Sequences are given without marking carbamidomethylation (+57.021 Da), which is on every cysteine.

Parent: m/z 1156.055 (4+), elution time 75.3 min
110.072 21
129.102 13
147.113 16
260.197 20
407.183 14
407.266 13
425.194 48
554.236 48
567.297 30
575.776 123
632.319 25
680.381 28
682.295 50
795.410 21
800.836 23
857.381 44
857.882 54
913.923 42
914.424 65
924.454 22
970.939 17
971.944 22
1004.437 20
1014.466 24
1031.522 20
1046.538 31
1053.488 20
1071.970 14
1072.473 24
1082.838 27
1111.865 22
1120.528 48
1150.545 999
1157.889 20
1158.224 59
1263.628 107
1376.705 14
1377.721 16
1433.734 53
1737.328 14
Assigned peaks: y1+ +K at 147.11; y2+ +I at 260.20; y3+ +F at 407.27; y4+ +C at 567.30; y5+ +I at 680.38; y6+ +D at 795.41; y7+ +E at 924.45; y8+ +E at 1053.49; y9+ +P at 1150.55; y9++ at 575.78; y10+ +I at 1263.63; y10++ at 632.32; y11+ +L at 1376.71; y12+ +G at 1433.73; b3+ +WTH at 425.19; b4+ +E at 554.24; b5+ +Q at 682.30; b13++ at 800.84; b14++ +L at 857.38; b15++ +I at 913.92; b16++ +N at 970.94; b17++ +S at 1014.47; b18++ +N(+0.98) at 1071.97; b30+++ at 1157.89; y1-H2O+ at 129.10; b3-H2O+ at 407.18; immonium H at 110.07; b14++ M+1 at 857.88; b15++ M+1 at 914.42; b18++ M+1 at 1072.47; b30+++ M+1 at 1158.22
Assignment: WTHEQGSVMMFEHLINSN(+0.98)GIKPVMEQYGLIPEEDICFIK [0.90]
Mods: deamidation on N18 | Formula: C207H314N50O62S4 | Calculated mass: 4620.1838 Da | Explained intensity: 90% | Cleavages seen: 21 of 38 | From protein: Deoxynucleoside triphosphate triphosphohydrolase SAMHD1 (SAMHD1, Q9Y3Z3) | Residues: 231-269 | Species: Homo sapiens | Neutral mass: 4620.191 Da

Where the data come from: In terms of species, the sample is from Homo sapiens. Conditions of this sample: clinical group: histologically normal; time: adult; material: CD4+ T cells; extract: basic reversed-phase peptide fractionation; method: basic reversed-phase fractionation, LTQ Orbitrap Velos; fraction: 01. Digestion was done with trypsin. Fragmentation type: HCD.